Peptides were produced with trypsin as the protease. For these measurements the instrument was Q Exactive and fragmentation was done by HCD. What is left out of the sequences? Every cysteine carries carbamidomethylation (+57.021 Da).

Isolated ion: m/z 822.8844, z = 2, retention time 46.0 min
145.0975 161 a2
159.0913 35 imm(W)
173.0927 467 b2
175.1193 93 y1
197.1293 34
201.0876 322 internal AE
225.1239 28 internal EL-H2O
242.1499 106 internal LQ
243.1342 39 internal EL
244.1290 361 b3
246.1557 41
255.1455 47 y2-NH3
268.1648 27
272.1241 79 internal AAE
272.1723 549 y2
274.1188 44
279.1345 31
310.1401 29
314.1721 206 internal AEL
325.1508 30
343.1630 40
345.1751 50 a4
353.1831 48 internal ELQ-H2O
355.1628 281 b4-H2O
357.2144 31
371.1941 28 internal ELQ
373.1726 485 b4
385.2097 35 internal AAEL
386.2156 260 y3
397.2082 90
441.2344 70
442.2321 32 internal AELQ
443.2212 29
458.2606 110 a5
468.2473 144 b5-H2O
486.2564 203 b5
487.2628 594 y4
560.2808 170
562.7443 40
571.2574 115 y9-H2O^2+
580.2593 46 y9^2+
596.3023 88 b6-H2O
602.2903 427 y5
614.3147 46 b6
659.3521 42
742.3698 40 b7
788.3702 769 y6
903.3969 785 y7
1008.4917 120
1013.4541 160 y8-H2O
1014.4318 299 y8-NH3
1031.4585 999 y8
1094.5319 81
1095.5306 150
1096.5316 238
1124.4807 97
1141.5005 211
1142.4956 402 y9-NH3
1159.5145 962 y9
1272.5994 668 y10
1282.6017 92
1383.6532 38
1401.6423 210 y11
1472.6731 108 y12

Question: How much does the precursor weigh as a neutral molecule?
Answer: Result 1643.754 Da; calc: (m/z − 1.00728) × 2.

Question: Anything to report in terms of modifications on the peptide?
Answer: Negative.

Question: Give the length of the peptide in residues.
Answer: 14 amino acid residues.

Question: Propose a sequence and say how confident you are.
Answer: TAAELQQDWDTNPR - 0.99